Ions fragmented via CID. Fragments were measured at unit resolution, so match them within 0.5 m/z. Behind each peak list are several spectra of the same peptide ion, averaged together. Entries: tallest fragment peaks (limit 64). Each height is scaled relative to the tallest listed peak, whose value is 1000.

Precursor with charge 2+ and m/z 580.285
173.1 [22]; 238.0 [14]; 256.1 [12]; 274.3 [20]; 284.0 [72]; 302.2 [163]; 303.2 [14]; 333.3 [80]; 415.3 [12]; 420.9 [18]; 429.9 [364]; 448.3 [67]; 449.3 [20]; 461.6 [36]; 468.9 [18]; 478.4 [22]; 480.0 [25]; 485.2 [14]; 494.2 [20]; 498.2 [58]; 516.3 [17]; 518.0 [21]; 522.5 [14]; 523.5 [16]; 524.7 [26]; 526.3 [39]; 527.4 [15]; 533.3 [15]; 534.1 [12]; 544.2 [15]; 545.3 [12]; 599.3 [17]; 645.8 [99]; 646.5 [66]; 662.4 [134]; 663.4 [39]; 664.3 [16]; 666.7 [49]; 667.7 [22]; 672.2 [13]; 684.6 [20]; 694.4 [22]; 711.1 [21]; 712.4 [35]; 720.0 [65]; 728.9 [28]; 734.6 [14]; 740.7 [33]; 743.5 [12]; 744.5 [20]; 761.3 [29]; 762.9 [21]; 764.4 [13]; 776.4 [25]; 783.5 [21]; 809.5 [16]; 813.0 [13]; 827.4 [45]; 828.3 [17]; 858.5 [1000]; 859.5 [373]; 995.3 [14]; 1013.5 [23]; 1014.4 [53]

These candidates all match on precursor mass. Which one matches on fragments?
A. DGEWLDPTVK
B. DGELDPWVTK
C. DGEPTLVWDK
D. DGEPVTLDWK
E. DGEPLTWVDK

D: DGEPVTLDWK.

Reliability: secure
Ion assignments: {"858.5": "y7", "859.5": "y7 isotope", "429.9": "y7++", "302.2": "b3", "662.4": "y5", "333.3": "y2", "448.3": "y3", "498.2": "b5", "827.4": "b8", "663.4": "y5 isotope", "712.4": "b7", "1013.5": "b9", "173.1": "b2", "694.4": "b7-H2O", "449.3": "y3 isotope", "828.3": "b8 isotope"}